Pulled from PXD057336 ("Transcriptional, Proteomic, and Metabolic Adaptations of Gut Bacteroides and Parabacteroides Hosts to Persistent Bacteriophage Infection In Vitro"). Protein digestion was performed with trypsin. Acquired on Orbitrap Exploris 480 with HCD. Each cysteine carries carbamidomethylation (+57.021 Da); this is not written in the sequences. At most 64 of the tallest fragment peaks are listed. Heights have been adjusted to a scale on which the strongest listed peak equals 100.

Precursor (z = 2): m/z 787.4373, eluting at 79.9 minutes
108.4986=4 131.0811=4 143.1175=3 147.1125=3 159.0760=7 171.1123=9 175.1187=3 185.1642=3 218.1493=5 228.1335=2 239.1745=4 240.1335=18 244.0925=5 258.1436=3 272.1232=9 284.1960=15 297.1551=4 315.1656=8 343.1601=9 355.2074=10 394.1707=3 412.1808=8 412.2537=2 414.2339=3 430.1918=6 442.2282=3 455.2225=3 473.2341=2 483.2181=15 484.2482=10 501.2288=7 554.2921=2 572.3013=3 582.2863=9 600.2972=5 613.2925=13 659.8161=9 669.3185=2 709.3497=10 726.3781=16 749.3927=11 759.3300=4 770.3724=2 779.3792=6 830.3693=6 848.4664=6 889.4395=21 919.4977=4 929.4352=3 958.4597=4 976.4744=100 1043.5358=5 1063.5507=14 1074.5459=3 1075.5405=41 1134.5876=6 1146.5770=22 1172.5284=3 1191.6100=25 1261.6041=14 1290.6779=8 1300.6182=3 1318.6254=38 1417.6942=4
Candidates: {"VAIVGASGAVGQEFLR": "high"}
Modifications: none | Molecular formula: C70H116N20O21 | Cleavages seen: 9 of 15 | Protein's organism: Bacteroides intestinalis | Observed mass: 1572.860 Da
Fragment annotation: y1 +R = 175.1187 | y6 = 749.3927 | y7 +V = 848.4664 | y8 +A = 919.4977 | y10 +SG = 1063.5507 | y11 +A = 1134.5876 | y12 +G = 1191.6100 | y13 +V = 1290.6779 | b2 +VA = 171.1123 | b3 +I = 284.1960 | a2 = 143.1175